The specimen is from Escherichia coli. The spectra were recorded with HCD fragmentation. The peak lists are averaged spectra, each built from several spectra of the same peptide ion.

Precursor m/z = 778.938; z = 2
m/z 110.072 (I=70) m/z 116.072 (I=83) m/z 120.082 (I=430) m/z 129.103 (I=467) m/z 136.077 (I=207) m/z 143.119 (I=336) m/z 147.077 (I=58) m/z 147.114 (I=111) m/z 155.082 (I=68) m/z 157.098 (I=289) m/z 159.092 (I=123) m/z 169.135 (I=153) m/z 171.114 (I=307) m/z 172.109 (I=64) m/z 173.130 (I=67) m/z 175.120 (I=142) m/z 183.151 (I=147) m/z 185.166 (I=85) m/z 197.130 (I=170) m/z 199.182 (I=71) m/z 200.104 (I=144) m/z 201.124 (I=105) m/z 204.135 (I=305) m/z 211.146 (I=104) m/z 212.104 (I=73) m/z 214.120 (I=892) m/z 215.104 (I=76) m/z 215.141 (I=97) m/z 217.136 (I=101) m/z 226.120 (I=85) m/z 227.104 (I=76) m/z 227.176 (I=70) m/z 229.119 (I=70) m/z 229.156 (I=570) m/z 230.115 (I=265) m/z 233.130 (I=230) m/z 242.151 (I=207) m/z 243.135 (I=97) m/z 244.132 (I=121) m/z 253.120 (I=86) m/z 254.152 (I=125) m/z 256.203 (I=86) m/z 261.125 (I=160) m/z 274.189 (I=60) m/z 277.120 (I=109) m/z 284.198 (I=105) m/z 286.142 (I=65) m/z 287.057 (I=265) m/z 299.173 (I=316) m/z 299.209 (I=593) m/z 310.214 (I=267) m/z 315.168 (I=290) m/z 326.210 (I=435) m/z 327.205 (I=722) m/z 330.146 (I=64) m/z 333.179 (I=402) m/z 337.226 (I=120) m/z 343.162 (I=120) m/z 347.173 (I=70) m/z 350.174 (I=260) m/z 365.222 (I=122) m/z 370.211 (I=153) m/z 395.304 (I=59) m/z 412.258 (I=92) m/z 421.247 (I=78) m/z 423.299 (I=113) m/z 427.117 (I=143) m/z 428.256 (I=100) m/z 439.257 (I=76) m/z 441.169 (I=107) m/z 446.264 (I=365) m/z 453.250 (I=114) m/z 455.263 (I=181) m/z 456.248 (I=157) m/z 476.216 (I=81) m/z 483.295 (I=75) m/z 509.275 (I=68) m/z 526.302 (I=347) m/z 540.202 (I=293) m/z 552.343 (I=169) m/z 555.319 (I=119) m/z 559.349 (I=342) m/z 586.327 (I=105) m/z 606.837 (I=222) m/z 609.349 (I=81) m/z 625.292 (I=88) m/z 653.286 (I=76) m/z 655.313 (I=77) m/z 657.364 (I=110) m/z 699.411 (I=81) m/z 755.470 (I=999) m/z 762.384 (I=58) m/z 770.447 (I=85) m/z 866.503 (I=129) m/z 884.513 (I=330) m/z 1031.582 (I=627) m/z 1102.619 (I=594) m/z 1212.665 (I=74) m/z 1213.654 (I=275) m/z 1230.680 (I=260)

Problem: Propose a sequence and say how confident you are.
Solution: (carb)-LGIQAFEPVLIEGK (confident)

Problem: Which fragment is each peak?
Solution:
y1 147.114
y2 204.135
y3 333.179
y4 446.264
y5 559.349
y7 755.470
y8 884.513
y9 1031.582
y10 1102.619
y11 1230.680
b1 157.098
b2 214.120
b3 327.205
b4 455.263
b5 526.302
y3-18 315.168
y4-18 428.256
y8-18 866.503
y11-18 1212.665
y11-17 1213.654
y11-18^2+ 606.837
b5-17 509.275
a1 129.103
a3 299.209
int(GI-28) 143.119
int(PV-28) 169.135
int(GI) 171.114
int(QA-28) 172.109
int(PV) 197.130
int(LI-28) 199.182
int(QA) 200.104
int(IE-28) 215.141
int(EP) 227.104
int(LI) 227.176
int(IQ) 242.151
int(IE) 243.135
int(FE) 277.120
int(GIQ) 299.173
int(PVL) 310.214
int(QAF) 347.173
int(GIQA) 370.211
int(PVLI) 423.299
int(EPVL) 439.257
int(QAFE) 476.216
int(PVLIE) 552.343
F immonium 120.082

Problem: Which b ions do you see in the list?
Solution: b1, b2, b3, b4 and b5.

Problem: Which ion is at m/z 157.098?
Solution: The signal at m/z 157.098 corresponds to b1, namely the first residue (L), charge 1+.

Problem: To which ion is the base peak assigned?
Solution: m/z 755.470: y7, the last 7 residues (PVLIEGK), charge 1+.

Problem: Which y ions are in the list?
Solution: y1, y2, y3, y4, y5, y7, y8, y9, y10 and y11.